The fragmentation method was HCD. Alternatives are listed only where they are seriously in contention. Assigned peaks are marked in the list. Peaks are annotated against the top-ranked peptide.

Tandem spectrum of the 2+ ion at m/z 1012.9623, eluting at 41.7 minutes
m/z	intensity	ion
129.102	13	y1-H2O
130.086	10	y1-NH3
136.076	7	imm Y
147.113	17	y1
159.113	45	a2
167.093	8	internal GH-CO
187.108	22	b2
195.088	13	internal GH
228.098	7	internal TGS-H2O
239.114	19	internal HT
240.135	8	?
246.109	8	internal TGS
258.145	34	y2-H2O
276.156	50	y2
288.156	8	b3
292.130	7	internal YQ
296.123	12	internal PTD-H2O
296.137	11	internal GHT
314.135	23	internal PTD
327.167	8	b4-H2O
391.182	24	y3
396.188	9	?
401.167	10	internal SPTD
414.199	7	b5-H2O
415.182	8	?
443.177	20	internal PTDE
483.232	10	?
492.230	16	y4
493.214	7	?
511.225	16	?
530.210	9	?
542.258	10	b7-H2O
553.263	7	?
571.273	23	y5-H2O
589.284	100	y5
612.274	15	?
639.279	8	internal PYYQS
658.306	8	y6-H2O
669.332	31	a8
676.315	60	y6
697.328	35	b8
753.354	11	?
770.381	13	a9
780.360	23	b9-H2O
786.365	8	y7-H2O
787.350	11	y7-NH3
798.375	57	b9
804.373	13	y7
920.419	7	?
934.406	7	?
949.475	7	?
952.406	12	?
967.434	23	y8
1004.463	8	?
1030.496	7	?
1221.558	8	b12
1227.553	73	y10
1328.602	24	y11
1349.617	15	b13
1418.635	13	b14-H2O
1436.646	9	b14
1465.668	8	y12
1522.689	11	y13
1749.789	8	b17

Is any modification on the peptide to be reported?
None.

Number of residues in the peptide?
Its length is 19 residues.

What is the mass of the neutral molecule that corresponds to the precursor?
2023.910 Da. Working: subtract the proton mass 1.00728 from the m/z, then multiply by 2.

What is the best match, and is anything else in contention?
SVTGSAGHTPYYQSPTDEK (prob. 0.99)

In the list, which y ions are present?
y1, y2, y3, y4, y5, y6, y7, y8, y10, y11, y12 and y13.

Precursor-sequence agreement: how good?
Referenced to the computed m/z of 1012.9634, the error is -1.1 ppm.

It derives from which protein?
Microtubule-associated protein 1B (MAP1B, P46821), residues 1326 to 1344.

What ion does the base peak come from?
You are looking at y5 at m/z 589.284, which corresponds to the last 5 residues (PTDEK), charge 1+.